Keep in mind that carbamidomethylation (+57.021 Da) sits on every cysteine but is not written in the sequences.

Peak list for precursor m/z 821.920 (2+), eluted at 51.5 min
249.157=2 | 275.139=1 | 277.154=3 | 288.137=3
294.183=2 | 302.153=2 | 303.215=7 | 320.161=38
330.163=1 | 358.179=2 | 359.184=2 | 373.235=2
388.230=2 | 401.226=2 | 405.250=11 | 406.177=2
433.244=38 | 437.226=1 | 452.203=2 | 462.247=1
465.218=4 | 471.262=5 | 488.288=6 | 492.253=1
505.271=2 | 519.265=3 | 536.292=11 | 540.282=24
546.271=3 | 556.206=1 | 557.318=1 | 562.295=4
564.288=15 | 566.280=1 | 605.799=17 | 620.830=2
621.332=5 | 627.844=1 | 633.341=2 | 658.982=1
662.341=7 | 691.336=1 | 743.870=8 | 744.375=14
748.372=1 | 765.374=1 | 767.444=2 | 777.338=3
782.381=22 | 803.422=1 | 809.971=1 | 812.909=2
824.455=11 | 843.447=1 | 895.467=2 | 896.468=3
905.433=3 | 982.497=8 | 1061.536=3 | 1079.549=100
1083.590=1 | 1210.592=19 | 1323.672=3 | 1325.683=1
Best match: GVYLMPSIGYGSDKR
Match confidence: 80%
Other contenders: GVYIMPSIGYGSDKR - 20%
These differ only by I and L, which have the same mass.
Measured neutral mass: 1641.825 Da
Marked peaks (top candidate): {"1079.55": "y10", "433.24": "b4", "320.16": "b3", "540.28": "y10++", "782.38": "y7", "1210.59": "y11", "605.80": "y11++", "564.29": "b5", "744.38": "y13++ 13C", "536.29": "a5", "405.25": "a4", "743.87": "y13++", "982.50": "y9", "662.34": "y12++", "303.22": "y2", "562.30": "y5", "1323.67": "y12", "277.15": "int(YL)", "546.27": "b5-H2O", "1061.54": "y10-H2O", "812.91": "precursor-H2O++", "302.15": "b3-H2O", "895.47": "y8", "505.27": "y4", "748.37": "b7", "843.45": "b8-H2O"}

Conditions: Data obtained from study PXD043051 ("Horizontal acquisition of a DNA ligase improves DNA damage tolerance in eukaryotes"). Taxonomy: Adineta vaga. Conditions of this sample: material: whole animal soluble protein extract. The enzyme used for digestion was trypsin. Spectrometer: timsTOF Pro.